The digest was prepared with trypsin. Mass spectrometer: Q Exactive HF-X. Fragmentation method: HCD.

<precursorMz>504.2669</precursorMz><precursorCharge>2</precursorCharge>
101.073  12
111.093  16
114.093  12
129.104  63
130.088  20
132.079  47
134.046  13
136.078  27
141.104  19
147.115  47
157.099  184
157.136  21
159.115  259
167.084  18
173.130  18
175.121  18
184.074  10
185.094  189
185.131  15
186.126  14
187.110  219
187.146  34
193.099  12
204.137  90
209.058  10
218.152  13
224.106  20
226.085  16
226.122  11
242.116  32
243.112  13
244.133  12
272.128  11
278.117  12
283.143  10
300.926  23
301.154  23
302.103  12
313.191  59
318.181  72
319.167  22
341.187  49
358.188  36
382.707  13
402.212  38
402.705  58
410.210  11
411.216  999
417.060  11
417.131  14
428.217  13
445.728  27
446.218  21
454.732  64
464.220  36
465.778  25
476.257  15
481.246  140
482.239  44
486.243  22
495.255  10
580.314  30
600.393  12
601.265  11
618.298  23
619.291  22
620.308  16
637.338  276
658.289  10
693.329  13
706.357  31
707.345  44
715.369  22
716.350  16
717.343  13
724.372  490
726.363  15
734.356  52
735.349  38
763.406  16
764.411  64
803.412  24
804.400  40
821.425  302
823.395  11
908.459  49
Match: VSPSGVYNGK
Confidence: 0.99
Calculated monoisotopic mass: 1006.5084 Da
Explained intensity: 81%
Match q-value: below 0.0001
Order not fixed by the main ion series: none
What each peak is: y1 at 147.12, y2 at 204.14, y3 at 318.18, y4 at 481.25, y5 at 580.31, y6 at 637.34, y7 at 724.37, y8 at 821.43, y8^2 at 411.22, y9 at 908.46, y9^2 at 454.73, b2 at 187.11, b5 at 428.22, b8 at 804.40, y1-H2O at 129.10, y1-NH3 at 130.09, y2-H2O at 186.13, y3-NH3 at 301.15, y4-NH3 at 464.22, y6-NH3 at 620.31, y7-H2O at 706.36, y7-NH3 at 707.35, y8-H2O at 803.41, y8-H2O^2 at 402.21, y8-NH3^2 at 402.71, y9-H2O^2 at 445.73, y9-NH3^2 at 446.22, b5-H2O at 410.21, a2 at 159.12, GV internal at 157.10, SP-H2O internal at 167.08, SP internal at 185.09, PSG-H2O internal at 224.11, SGV-H2O internal at 226.12, PSG internal at 242.12, SGV internal at 244.13, SPS internal at 272.13, YN internal at 278.12, PSGV internal at 341.19, PSGVYN internal at 618.30, immonium Y at 136.08